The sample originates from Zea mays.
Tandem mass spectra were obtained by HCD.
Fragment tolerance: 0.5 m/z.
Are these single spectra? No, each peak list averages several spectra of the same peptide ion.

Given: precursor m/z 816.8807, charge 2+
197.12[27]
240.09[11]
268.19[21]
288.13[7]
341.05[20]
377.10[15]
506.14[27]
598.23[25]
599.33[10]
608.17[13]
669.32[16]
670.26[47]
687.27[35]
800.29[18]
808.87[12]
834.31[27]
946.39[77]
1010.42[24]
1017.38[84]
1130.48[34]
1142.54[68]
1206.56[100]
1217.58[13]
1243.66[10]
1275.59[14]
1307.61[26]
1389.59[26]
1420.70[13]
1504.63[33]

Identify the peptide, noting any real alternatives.
KDDGSIAFENDFFK 99%

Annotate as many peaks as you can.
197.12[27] [n/a]
240.09[11] [n/a]
268.19[21] [n/a]
288.13[7] [n/a]
341.05[20] [b3-H2O]
377.10[15] [n/a]
506.14[27] [n/a]
598.23[25] [b6-H2O]
599.33[10] [b6-H2O M+1]
608.17[13] [n/a]
669.32[16] [b7-H2O]
670.26[47] [y5]
687.27[35] [b7]
800.29[18] [n/a]
808.87[12] [prec-NH3++]
834.31[27] [b8]
946.39[77] [y7]
1010.42[24] [n/a]
1017.38[84] [y8]
1130.48[34] [y9]
1142.54[68] [n/a]
1206.56[100] [n/a]
1217.58[13] [y10]
1243.66[10] [n/a]
1275.59[14] [n/a]
1307.61[26] [n/a]
1389.59[26] [y12]
1420.70[13] [n/a]
1504.63[33] [y13]

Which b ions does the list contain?
b7 and b8.

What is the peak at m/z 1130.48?
The peak at m/z 1130.48 is the ion y9, which here means the last 9 residues (IAFENDFFK), charge 1+.